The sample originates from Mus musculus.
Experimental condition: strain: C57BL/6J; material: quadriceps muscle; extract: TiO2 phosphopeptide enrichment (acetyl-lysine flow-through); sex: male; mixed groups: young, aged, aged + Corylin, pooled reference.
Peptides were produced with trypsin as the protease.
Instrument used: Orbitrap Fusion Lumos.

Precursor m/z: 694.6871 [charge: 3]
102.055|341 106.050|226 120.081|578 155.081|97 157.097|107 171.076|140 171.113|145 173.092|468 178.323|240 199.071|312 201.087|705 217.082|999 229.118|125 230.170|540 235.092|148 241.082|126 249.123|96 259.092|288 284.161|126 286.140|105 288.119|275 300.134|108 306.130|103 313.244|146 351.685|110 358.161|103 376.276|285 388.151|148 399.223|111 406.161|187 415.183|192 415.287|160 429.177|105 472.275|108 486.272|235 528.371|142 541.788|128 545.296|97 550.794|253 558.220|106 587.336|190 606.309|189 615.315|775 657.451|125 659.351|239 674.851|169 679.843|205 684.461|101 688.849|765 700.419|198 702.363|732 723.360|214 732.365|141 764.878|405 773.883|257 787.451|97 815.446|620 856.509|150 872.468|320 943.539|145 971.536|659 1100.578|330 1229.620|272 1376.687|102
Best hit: DGDGK[TMT6plex]IGVEEFSTLVAES (99%)
PTMs: a TMT 6/10/11-plex tag on K5
Calculated mass: 2081.0367 Da
Precursor mass error: +1.3 ppm
Bonds covered: 11 of 17
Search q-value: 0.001
Protein: Parvalbumin alpha (Pvalb, P32848)
Observed mass: 2081.039 Da
Order taken from the database: D1-K5, T13-V15
Assigned peaks: 102.055 imm. E, 106.050 y1, 120.081 imm. F, 157.097 internal GV, 171.113 internal IG, 173.092 internal AE-CO, 201.087 internal AE, 217.082 y2-H2O, 229.118 internal VE, 230.170 intact tag, 235.092 y2, 241.082 internal EE-H2O, 259.092 internal EE, 286.140 internal GVE, 288.119 y3-H2O, 306.130 y3, 351.685 b5^2+, 358.161 internal VEE, 388.151 internal EEF-H2O, 399.223 b6-H2O^2+, 406.161 internal EEF, 415.183 internal GVEE, 415.287 internal GK[TMT6plex], 486.272 b8^2+, 528.371 internal GK[TMT6plex]I, 541.788 b9-H2O^2+, 550.794 b9^2+, 587.336 internal GDGK[TMT6plex], 606.309 b10-H2O^2+, 615.315 b10^2+, 679.843 b11-H2O^2+, 688.849 b11^2+, 702.363 b5, 723.360 b12-H2O^2+, 732.365 b12^2+, 773.883 b13-H2O^2+, 787.451 a6, 815.446 b6, 872.468 b7, 943.539 a8, 971.536 b8, 1100.578 b9, 1229.620 b10, 1376.687 b11